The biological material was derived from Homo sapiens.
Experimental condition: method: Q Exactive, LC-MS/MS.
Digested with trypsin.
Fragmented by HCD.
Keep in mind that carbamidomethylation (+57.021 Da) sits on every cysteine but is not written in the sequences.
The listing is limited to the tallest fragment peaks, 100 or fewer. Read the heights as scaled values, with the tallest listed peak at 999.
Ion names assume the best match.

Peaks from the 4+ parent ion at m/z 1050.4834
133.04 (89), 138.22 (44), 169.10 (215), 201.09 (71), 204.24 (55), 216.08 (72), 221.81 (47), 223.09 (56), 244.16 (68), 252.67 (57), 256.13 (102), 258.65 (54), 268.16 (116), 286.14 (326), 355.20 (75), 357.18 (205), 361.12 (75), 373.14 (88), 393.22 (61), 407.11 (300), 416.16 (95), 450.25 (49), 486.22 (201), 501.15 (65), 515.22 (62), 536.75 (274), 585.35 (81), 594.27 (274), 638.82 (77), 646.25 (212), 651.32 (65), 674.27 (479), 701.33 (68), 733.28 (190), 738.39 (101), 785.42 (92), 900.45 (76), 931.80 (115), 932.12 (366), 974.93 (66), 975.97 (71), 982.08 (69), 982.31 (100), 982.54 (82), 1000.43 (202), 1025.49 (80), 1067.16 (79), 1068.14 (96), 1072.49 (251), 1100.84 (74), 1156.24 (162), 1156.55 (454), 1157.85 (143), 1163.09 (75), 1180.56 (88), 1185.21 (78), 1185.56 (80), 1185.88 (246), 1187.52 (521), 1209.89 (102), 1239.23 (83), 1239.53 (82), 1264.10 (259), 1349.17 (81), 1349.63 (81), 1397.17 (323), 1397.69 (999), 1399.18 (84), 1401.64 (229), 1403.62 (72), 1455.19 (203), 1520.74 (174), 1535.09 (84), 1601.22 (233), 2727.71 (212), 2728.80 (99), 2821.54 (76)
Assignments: 244.16 [y2] | 585.35 [y5] | 785.42 [y7] | 393.22 [y7++] | 900.45 [y8] | 1072.49 [y10] | 536.75 [y10++] | 1187.52 [y11] | 594.27 [y11++] | 1401.64 [y13] | 701.33 [y13++] | 1163.09 [y21++] | 1397.17 [y26++] | 931.80 [y26+++] | 1067.16 [y29+++] | 1156.24 [y32+++] | 1185.21 [y33+++] | 286.14 [b3] | 357.18 [b4] | 486.22 [b5] | 646.25 [b6] | 733.28 [b7] | 1000.43 [b10] | 256.13 [int SPA] | 268.16 [int PAV] | 355.20 [int SPAV] | 361.12 [int AEC] | 407.11 [int CMD] | 416.16 [int CSPA] | 133.04 [immonium C(cam)]
Interpretation: GDIAECSPAVCMDPGLSNCTIHIVTVTIN(+0.98)GDDAENARPK (confidence 90%)
Modified residues: deamidation on N29
Chemical formula: C172H280N50O64S4
Theoretical neutral mass: 4197.9075 Da
Intensity explained: 43%
Bond coverage: 15 of 38
Protein: ADP-sugar pyrophosphatase (NUDT5, Q9UKK9)
Location: 121-159
Organism: Homo sapiens
Measured neutral mass: 4197.904 Da
Stretches of unproven order: G1-I3, P8-V10, C11-D13, P14-N18, C19-V26, T27-I28, G30-D31, A33-E34, N35-R37, P38-K39